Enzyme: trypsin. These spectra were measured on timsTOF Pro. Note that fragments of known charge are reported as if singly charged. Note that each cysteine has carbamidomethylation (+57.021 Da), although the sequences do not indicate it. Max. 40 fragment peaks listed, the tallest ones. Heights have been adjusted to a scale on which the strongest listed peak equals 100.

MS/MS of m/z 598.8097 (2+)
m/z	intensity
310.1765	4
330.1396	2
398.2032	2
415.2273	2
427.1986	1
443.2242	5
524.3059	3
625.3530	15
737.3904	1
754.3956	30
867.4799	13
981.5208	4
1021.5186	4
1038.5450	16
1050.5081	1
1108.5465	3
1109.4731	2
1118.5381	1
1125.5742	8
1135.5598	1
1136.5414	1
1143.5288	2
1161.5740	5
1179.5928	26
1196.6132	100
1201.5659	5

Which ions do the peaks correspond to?
310.1765 (y2 +YK), 524.3059 (y3 +K[hydroxyisobutyryl]), 625.3530 (y4 +T), 754.3956 (y5 +E), 867.4799 (y6 +L), 981.5208 (y7 +N), 1038.5450 (y8 +G), 1125.5742 (y9 +S), 330.1396 (b4), 443.2242 (b5 +L), 1050.5081 (b9), 1021.5186 (y8-NH3), 1108.5465 (y9-NH3), 415.2273 (a5), 1196.6132 (p)

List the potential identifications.
ASGNLETK[hydroxyisobutyryl]YK - very likely, 90%

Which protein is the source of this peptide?
Non-selective voltage-gated ion channel VDAC3 (Vdac3, Q60931), residues 54 to 63.

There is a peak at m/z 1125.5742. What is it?
m/z 1125.5742 is y9: the last 9 residues (SGNLETKYK), charge 1+.

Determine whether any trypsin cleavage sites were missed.
No, none.